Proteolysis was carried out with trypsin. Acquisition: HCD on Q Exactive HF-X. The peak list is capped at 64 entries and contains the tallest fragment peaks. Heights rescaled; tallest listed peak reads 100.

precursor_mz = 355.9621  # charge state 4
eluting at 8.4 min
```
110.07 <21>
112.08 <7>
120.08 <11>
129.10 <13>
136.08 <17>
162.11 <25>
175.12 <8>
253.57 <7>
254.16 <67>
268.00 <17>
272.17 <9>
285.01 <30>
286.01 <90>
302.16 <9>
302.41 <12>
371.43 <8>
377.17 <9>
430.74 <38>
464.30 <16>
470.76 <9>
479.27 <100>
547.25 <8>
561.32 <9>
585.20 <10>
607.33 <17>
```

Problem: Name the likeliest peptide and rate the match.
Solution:
1. RPPLPPRPTHPR: 99%

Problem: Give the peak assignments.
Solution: 110.07 is immonium H, 175.12 is y1, 254.16 is b2, 272.17 is y2, 430.74 is y7 2+, 464.30 is b4, 470.76 is y8-NH3 2+, 479.27 is y8 2+, 607.33 is y5